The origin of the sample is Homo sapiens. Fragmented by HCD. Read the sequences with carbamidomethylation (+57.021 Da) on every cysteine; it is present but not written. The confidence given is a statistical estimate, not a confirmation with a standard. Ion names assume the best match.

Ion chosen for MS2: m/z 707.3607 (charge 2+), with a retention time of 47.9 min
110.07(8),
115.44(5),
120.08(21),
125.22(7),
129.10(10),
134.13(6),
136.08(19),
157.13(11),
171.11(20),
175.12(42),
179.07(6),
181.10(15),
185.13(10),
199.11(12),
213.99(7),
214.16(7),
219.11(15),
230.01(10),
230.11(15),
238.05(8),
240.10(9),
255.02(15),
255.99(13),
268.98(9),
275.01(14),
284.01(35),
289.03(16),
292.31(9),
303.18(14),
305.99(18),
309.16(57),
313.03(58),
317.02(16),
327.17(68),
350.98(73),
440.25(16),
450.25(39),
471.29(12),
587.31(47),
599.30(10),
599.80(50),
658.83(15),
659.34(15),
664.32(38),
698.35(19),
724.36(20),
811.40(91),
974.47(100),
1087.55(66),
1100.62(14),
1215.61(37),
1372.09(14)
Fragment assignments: 175.12 is y1, 303.18 is y2, 450.25 is y3, 587.31 is y4, 724.36 is y5, 811.40 is y6, 974.47 is y7, 1087.55 is y8, 1215.61 is y9, 658.83 is y10^2, 199.11 is b2, 327.17 is b3, 440.25 is b4, 599.30 is y9-18^2, 599.80 is y9-17^2, 181.10 is b2-18, 309.16 is b3-18, 171.11 is a2, 698.35 is parent-18^2, 230.11 is int TQ, 110.07 is Imm-H, 120.08 is Imm-F, 136.08 is Imm-Y
Suggested sequence: PTQLYSHHFQR (99%)
Modifications: none | Precursor error: +8.4 ppm | Explained intensity: 62%